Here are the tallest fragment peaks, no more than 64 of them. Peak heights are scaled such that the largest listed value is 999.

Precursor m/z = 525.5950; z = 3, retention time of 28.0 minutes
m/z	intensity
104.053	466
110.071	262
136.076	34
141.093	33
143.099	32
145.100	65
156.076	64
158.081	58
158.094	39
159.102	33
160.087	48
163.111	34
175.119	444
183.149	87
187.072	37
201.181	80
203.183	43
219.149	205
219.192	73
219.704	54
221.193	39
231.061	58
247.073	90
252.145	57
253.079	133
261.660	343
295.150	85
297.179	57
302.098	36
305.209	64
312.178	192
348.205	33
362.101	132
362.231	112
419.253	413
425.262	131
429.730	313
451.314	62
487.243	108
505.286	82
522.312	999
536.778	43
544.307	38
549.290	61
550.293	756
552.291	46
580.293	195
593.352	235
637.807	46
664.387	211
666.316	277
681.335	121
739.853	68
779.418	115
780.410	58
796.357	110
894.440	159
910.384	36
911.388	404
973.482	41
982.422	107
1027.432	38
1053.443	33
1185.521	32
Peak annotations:
- 175.119: y1+ +R
- 312.178: y2+ +H
- 425.262: y3+ +I
- 522.312: y4+ +P
- 261.660: y4++
- 593.352: y5+ +A
- 297.179: y5++
- 664.387: y6+ +A
- 779.418: y7+ +D
- 894.440: y8+ +D
- 362.231: b1+ +[iTRAQ8plex]-G
- 419.253: b2+ +G
- 550.293: b3+ +M
- 681.335: b4+ +M
- 796.357: b5+ +D
- 911.388: b6+ +D
- 982.422: b7+ +A
- 158.094: y1-NH3+
- 295.150: y2-NH3+
- 505.286: y4-NH3+
- 187.072: internal DA
- 231.061: internal DD
- 247.073: internal MD
- 302.098: internal DDA
- 348.205: internal PIH
- 362.101: internal MDD
- 104.053: imm M
- 110.071: imm H
Best match: [iTRAQ8plex]-GGMMDDAAPIHR [99%]
Elemental formula: C58[13C]7H107N20[15N]O20S2
Calculated mass: 1573.7648 Da
Mass error: -1.0 ppm
Bonds covered: 11 of 11
Protein: Small ribosomal subunit protein uS10 (C7M84_008105, A0A3R7M5H8)
Protein positions: 18-29
Species: Penaeus vannamei
Neutral mass: 1573.763 Da

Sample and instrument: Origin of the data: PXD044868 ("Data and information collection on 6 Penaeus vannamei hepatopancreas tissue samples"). The sample originates from Penaeus vannamei. Sample conditions: material: hepatopancreas; treatment: white spot syndrome virus infection; time: 12 h post infection. The protease used was trypsin. Instrument: Q Exactive HF.